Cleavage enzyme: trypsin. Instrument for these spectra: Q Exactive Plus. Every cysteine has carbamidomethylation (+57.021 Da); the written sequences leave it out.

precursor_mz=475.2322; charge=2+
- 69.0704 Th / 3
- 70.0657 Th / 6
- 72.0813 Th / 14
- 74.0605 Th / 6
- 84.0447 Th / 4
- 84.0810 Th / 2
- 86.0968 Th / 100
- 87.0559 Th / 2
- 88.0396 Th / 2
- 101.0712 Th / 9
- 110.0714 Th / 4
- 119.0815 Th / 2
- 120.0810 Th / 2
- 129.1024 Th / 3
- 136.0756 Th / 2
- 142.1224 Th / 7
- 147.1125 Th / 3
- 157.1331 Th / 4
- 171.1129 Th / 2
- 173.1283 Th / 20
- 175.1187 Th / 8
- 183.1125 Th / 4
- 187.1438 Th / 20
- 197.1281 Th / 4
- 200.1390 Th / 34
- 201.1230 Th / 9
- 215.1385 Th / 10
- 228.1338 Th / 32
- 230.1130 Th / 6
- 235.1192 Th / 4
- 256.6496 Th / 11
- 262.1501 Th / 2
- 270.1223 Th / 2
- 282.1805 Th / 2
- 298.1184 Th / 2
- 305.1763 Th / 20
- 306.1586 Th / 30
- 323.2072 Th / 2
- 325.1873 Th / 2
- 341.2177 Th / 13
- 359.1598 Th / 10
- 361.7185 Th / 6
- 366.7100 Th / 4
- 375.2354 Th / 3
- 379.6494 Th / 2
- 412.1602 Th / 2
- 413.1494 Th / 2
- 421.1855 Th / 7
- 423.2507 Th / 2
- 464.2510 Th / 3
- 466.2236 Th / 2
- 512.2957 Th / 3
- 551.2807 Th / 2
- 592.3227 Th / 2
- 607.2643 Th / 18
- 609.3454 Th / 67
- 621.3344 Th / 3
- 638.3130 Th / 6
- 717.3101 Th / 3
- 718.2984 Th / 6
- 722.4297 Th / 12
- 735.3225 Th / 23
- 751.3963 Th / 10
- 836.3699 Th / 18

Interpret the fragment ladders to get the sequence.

Precursor (2+) at m/z 475.2322: neutral mass 948.450 Da.

With water plus a proton (19.018) as the starting point, the y ladder from the C-terminus reads:
y1 175.1187: +156.1009 = R
y2 306.1586: +131.0399 = M
y3 421.1855: +115.0269 = D
y4 607.2643: +186.0788 = W
y5 735.3225: +128.0582 = Q
y6 836.3699: +101.0474 = T
MH+ minus the last y ion: 113.09 = L/I

The peptide ITQWDMR is the match, with a theoretical mass of 948.449 Da. The steps do not tell L from I, so the letters chosen there are not shown by the ladders.

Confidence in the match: 99%
Peak annotations: 74.0605 is imm T, 84.0447 is imm Q-NH3, 86.0968 is imm L/I, 88.0396 is imm D, 101.0712 is imm Q, 175.1187 is y1+, 187.1438 is a2+, 197.1281 is b2-H2O+, 215.1385 is b2+, 230.1130 is internal-TQ, 306.1586 is y2+, 325.1873 is b3-H2O+, 359.1598 is y5-H2O++, 421.1855 is y3+, 466.2236 is p-H2O++, 607.2643 is y4+, 717.3101 is y5-H2O+, 718.2984 is y5-NH3+, 735.3225 is y5+, 836.3699 is y6+